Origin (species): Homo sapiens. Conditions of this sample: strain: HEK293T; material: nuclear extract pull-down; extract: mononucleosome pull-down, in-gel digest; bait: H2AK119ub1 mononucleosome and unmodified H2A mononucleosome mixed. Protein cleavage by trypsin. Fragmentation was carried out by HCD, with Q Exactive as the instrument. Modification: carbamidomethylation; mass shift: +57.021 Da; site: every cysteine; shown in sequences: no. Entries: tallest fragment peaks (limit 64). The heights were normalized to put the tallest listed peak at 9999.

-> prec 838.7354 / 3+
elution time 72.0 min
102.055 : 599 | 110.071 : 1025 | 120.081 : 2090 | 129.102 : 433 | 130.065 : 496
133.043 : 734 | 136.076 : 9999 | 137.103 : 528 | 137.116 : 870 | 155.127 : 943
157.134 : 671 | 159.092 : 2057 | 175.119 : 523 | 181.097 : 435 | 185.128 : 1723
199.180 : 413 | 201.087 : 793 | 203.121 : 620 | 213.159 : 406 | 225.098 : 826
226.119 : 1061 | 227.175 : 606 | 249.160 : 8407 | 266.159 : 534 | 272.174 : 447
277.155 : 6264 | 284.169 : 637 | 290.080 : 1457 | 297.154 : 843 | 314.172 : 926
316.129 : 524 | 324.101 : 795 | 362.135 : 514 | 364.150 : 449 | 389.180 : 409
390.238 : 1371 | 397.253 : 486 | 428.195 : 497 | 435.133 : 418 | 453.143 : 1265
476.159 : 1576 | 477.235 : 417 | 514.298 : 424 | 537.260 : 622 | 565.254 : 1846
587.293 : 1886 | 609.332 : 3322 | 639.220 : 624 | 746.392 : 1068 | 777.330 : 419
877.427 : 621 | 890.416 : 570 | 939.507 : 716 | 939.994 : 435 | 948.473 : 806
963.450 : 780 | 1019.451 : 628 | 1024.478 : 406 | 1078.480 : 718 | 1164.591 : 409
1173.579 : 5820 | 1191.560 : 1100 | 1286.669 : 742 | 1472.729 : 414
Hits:
* YLLAEYCEWLPQAMHPDIEK(+8.01)	0.99
Molecular formula: C109[13C]6H168N24[15N]2O33S2
Calculated monoisotopic mass: 2513.1851 Da
Error: -0.3 ppm
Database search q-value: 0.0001
Organism: Homo sapiens
Neutral mass: 2513.184 Da
Order not shown by the fragments: Y1-L2, A4-W9, P11-Q12, P16-D17
Identified fragments:
102.055	immonium E
110.071	immonium H
133.043	immonium C(cam)
136.076	immonium Y
137.116	y1-H2O
155.127	y1
157.134	int LA-CO
159.092	immonium W
185.128	int LA
199.180	int LL-CO
201.087	int AE
226.119	int PQ
227.175	int LL
249.160	a2
266.159	y2-H2O
277.155	b2
284.169	y2
290.080	int CE
297.154	int PQA
314.172	int LAE
316.129	int EW
324.101	int YC
364.150	int AEY
390.238	b3
397.253	y3
428.195	int PQAM
435.133	int EYC-H2O
453.143	int EYC
476.159	int CEW
477.235	int LAEY
565.254	int PQAMH
587.293	y10++
609.332	y5
639.220	int YCEW
746.392	y6
877.427	y7
948.473	y8
1173.579	y10
1286.669	y11